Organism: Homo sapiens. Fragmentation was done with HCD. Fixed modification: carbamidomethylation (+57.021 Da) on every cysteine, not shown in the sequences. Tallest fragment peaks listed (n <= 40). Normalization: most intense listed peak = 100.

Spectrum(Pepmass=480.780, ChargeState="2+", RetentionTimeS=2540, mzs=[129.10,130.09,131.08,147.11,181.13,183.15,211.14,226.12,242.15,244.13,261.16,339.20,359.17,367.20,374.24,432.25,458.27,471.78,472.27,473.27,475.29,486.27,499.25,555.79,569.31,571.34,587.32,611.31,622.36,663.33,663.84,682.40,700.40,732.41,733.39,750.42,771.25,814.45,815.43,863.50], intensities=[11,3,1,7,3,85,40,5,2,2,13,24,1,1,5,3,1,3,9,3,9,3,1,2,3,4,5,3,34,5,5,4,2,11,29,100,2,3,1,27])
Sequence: PIQFTLNK, near certain, 99%
Calculated mass: 959.5440 Da | Matched intensity: 92% | Bonds covered: 7 of 7 | Protein match: Ribonucleoside-diphosphate reductase large subunit (RRM1, P23921) | Protein positions: 747-754 | Measured neutral mass: 959.545 Da
Peak identities: 750.42 is y6+, 183.15 is a2+, 211.14 is b2+, 622.36 is y5+, 733.39 is y6-NH3+, 863.50 is y7+, 339.20 is b3+, 261.16 is y2+, 732.41 is y6-H2O+, 129.10 is y1-H2O+, 472.27 is precursor-NH3++, 475.29 is y4+, 147.11 is y1+, 587.32 is b5+, 374.24 is y3+, 682.40 is b6-H2O+, 471.78 is precursor-H2O++, 432.25 is y7++, 569.31 is b5-H2O+, 486.27 is b4+, 814.45 is b7+, 130.09 is y1-NH3+, 700.40 is b6+, 244.13 is y2-NH3+, 242.15 is int. IQ, 458.27 is a4+